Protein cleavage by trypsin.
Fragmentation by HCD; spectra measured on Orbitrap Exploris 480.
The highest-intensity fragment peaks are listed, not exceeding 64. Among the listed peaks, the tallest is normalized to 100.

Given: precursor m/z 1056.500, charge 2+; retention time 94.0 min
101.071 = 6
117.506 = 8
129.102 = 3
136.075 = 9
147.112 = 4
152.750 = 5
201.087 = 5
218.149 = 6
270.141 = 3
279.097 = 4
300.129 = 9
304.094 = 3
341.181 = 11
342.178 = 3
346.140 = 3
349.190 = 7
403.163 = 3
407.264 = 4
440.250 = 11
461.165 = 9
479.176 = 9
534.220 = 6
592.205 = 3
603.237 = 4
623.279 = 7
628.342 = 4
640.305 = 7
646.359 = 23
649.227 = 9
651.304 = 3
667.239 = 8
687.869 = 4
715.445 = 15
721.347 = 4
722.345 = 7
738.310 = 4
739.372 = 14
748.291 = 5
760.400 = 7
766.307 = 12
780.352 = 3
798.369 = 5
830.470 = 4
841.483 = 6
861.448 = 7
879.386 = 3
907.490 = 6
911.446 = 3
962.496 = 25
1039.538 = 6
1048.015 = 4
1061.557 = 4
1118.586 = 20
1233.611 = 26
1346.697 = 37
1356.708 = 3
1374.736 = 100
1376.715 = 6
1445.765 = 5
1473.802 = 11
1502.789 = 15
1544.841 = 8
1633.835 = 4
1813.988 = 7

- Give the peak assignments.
  147.112 -> y1; 218.149 -> y2; 349.190 -> y3; 646.359 -> y6; 760.400 -> y7; 861.448 -> y8; 962.496 -> y9; 1061.557 -> y10; 1118.586 -> y11; 1233.611 -> y12; 1346.697 -> y13; 1445.765 -> y14; 1502.789 -> y15; 1633.835 -> y16; 201.087 -> b2; 479.176 -> b4; 667.239 -> b6; 766.307 -> b7; 879.386 -> b8; 129.102 -> y1-H2O; 628.342 -> y6-H2O; 346.140 -> b3-H2O; 461.165 -> b4-H2O; 592.205 -> b5-H2O; 649.227 -> b6-H2O; 748.291 -> b7-H2O; 738.310 -> a7; 279.097 -> internal YD; 304.094 -> internal DMG; 403.163 -> internal DMGV; 136.075 -> imm. Y

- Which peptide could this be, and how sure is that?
  EAYDMGVLDGVTTNPSLMAK (confidence 0.99)

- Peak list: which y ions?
  y1, y2, y3, y6, y7, y8, y9, y10, y11, y12, y13, y14, y15 and y16.

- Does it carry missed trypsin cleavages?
  No, none.